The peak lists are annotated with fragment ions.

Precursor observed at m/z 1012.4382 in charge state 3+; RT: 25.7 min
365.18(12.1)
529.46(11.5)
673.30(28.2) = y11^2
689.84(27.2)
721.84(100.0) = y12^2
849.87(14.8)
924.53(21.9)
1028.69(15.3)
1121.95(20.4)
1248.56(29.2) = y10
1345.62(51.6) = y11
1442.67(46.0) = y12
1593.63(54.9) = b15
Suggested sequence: NHLSDTEASSSTTM[Oxidation]DPPPVQEM[Oxidation]NTEER, probability 60%

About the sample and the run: The material is from Arabidopsis thaliana. The sample: strain: Col-0; time: 2.5 weeks growth; medium: soil, 16 hour photoperiod. enzyme=trypsin. Instrument: Q Exactive.